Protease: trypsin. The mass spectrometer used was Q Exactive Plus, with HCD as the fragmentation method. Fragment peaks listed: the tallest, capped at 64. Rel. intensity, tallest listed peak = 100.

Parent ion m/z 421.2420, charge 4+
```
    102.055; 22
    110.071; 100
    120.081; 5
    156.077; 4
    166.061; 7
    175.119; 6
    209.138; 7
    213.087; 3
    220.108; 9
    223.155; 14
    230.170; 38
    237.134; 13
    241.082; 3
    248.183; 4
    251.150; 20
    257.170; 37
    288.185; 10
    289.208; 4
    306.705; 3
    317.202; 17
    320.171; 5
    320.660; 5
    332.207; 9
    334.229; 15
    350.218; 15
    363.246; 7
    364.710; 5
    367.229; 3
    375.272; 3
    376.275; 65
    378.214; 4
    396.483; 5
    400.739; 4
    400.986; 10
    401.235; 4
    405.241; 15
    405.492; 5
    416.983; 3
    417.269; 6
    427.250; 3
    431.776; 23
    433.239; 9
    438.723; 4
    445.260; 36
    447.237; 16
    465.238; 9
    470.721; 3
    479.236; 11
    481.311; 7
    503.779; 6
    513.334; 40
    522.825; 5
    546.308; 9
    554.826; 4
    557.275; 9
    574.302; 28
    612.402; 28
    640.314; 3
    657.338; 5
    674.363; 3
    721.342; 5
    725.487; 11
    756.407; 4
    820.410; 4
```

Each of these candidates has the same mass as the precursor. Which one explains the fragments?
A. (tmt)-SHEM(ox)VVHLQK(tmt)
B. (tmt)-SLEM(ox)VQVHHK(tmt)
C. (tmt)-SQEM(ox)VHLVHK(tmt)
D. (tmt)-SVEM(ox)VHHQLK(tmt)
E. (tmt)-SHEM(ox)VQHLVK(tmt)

Chosen: C ((tmt)-SQEM(ox)VHLVHK(tmt)).

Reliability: almost certain
Fragment assignments: imm H 110.07 | y1 376.28 | y2 513.33 | whole tag 230.17 | y2^2+ 257.17 | b2 445.26 | b3 574.30 | y3 612.40 | y5^2+ 431.78 | imm E 102.06 | int(HL) 251.15 | b1 317.20 | int(VHL) 350.22 | p-CH4SO^4+ 405.24 | int(HL-CO) 223.16 | int(VH) 237.13 | b6^2+ 479.24 | y4 725.49 | y5^3+ 288.19 | a3 546.31 | b3-NH3 557.28 | y4^2+ 363.25 | int(VH-CO) 209.14 | y6^2+ 481.31 | a2 417.27 | b4 721.34 | p-CH4SO^4+ iso1 405.49 | y7-CH4SO^2+ 522.83 | b4-CH4SO 657.34 | a1 289.21 | b5-CH4SO 756.41 | b5 820.41 | y7^2+ 554.83 | y3^2+ 306.71 | p-NH3^4+ 416.98 | b6-NH3^2+ 470.72 | b2-H2O 427.25